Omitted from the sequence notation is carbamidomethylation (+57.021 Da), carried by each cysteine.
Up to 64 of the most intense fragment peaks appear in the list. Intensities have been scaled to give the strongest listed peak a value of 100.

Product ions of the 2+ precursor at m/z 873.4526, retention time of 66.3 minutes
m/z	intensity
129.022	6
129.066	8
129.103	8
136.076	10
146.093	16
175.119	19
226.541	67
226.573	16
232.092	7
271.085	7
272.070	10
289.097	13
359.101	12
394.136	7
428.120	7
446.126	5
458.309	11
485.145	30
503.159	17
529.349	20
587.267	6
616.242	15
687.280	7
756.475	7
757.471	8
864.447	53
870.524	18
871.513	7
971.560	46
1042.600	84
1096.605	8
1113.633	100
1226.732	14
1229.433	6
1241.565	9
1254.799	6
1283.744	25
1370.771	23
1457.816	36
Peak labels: y1 +R at 175.119, y4 +GLI at 458.309, y5 +A at 529.349, y7 +NI at 756.475, y8 +N at 870.524, y9 +T at 971.560, y10 +A at 1042.600, y11 +A at 1113.633, y12 +L at 1226.732, y13 +G at 1283.744, y14 +S at 1370.771, y15 +S at 1457.816, b2 +QC at 289.097, y11-NH3 at 1096.605, b2-H2O at 271.085, b2-NH3 at 272.070, b3-NH3 at 359.101, b4-NH3 at 446.126, b5-NH3 at 503.159, b6-NH3 at 616.242, b7-NH3 at 687.280, p-H2O(2+) at 864.447, int(AG) at 129.066, int(SSG) at 232.092
First choice: QCSSGLAATNNIAGLIR
Assignment confidence: near certain
Chemical formula: C71H124N24O25S
Calculated monoisotopic mass: 1744.8890 Da
Error: +0.9 ppm
Share of listed intensity explained: 73%
Bond coverage: 12 of 16
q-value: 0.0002
From protein: Thiolase (FOMPIDRAFT_1029944, S8E9B6)
Location: 109-125
Residues the ladder does not order: Q1-C2, N11-I12, G14-I16

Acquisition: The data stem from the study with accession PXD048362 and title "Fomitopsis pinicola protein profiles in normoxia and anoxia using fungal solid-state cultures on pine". Derived from Fomitopsis pinicola. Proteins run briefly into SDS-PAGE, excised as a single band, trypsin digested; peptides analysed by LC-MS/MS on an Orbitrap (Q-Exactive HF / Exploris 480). Digested with trypsin. Measurements were performed with Orbitrap Exploris 480 as the instrument.